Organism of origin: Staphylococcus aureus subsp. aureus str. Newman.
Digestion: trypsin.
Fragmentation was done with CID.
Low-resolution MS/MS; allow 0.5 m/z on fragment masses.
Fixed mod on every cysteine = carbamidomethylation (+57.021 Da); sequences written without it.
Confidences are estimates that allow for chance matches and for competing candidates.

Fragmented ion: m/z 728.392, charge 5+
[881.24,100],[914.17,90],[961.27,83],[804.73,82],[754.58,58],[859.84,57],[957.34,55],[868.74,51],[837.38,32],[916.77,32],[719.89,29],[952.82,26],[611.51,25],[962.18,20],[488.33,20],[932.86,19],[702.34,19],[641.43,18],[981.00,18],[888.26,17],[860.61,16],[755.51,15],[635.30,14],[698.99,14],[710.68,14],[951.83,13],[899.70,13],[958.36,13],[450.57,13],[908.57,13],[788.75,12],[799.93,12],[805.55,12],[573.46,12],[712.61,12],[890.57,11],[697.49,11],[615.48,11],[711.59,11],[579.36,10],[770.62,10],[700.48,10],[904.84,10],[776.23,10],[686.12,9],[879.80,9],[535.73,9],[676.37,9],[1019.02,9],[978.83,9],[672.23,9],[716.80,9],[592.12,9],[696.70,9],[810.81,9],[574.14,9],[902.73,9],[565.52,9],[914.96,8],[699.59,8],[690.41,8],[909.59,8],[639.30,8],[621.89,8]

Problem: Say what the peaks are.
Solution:
m/z 804.73: y15^2+
m/z 868.74: y16^2+ +Q
m/z 961.27: y19^2+ +GGA
m/z 837.38: y24^3+
m/z 914.17: y26^3+ +VM
m/z 488.33: b4
m/z 565.52: b10^2+
m/z 754.58: b13^2+ +IHQ
m/z 859.84: b15^2+ +PL
m/z 916.77: b17^2+ +GG

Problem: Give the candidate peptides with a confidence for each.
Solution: RFALPNAEVMIHQPLGGAQGQATEIEIAANHILK
ID confidence: secure, 99%
Competing matches: none found

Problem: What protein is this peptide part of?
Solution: ATP-dependent Clp protease proteolytic subunit (clpP, A6QF76), residues 112 to 145.

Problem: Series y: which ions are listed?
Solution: y15, y16, y19, y24 and y26.

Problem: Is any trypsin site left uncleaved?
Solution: The peptide has 1, after R1.

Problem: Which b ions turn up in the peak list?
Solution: b4, b10, b13, b15 and b17.